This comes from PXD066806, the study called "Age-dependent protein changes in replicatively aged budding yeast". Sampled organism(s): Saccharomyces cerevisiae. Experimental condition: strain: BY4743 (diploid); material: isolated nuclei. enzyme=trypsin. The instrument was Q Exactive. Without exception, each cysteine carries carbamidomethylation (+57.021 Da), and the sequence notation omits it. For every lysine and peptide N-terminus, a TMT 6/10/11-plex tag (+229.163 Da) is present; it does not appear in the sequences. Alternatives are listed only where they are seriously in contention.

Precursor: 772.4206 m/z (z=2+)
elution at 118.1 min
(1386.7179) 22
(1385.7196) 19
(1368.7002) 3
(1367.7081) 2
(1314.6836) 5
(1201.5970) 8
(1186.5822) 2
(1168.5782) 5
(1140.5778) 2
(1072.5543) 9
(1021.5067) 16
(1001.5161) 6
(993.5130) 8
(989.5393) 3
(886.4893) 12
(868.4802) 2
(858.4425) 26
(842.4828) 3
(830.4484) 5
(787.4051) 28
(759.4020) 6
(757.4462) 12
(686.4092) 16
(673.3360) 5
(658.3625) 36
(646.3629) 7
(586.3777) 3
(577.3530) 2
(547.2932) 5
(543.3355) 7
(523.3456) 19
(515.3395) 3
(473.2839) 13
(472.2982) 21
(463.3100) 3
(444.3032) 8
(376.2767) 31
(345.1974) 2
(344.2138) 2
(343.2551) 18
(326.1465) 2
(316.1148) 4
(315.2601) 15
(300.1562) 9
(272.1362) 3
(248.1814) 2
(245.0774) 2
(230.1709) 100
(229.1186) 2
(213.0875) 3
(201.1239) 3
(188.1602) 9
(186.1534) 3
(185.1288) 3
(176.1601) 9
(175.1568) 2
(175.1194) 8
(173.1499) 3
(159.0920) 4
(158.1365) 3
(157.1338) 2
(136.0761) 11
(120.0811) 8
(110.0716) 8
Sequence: LEADEAYFK
P(correct): 0.99
Elemental formula: C66[13C]8H112N12[15N]2O21; Theoretical neutral mass: 1542.8336 Da; Mass error: -4.5 ppm; Matched intensity: 70%; Backbone bonds with an ion: 8 of 8; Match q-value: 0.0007; Protein: Fructose-bisphosphate aldolase (FBA1, P14540); Residues: 124-132; Specificity: one end was not made by the enzyme; Order not shown by the fragments: none
Fragment matches:
mz,ion
120.08,imm. F
136.08,imm. Y
230.17,whole tag
245.08,int DE
315.26,a1
316.11,int EAD
343.26,b1
376.28,y1
444.30,a2
472.30,b2
515.34,a3
523.35,y2
543.34,b3
658.36,b4
686.41,y3
757.45,y4
787.41,b5
830.45,a6
858.44,b6
868.48,y5-H2O
886.49,y5
993.51,a7
1001.52,y6
1021.51,b7
1072.55,y7
1140.58,a8
1168.58,b8
1201.60,y8